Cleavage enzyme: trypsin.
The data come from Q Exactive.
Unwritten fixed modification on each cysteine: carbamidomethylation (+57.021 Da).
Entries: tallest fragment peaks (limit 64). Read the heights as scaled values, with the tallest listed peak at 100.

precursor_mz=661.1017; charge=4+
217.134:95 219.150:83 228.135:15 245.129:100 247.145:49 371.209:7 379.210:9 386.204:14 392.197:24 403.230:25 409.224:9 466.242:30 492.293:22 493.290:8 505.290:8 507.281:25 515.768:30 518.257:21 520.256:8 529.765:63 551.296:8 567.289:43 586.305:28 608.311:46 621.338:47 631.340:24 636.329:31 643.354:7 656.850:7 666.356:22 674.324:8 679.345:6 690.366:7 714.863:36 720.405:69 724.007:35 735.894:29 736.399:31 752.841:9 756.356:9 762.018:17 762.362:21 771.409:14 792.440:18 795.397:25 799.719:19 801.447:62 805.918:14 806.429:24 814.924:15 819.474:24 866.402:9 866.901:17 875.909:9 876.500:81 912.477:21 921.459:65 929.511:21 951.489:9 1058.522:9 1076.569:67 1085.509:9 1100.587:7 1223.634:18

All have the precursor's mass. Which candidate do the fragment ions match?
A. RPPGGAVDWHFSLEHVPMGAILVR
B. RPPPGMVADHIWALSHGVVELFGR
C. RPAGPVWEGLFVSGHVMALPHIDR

It's B: RPPPGMVADHIWALSHGVVELFGR. b and y ions matched in the spectrum: 1 for A, 22 for B and 1 for C.

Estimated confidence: near certain
Peak assignments:
371.209,internal IWA
379.210,y3
492.293,y4
505.290,b5
507.281,y9^2
529.765,b10^2
586.305,b11^2
608.311,b17^3
621.338,y5
636.329,b6
656.850,precursor-NH3^4
679.345,b12^2
714.863,b13^2
720.405,y6
735.894,y13^2
736.399,y13^2 13C
771.409,b14^2
792.440,y14^2
805.918,b15-H2O^2
806.429,b8
814.924,b15^2
819.474,y7
876.500,y8
921.459,b9
1058.522,b10
1100.587,y10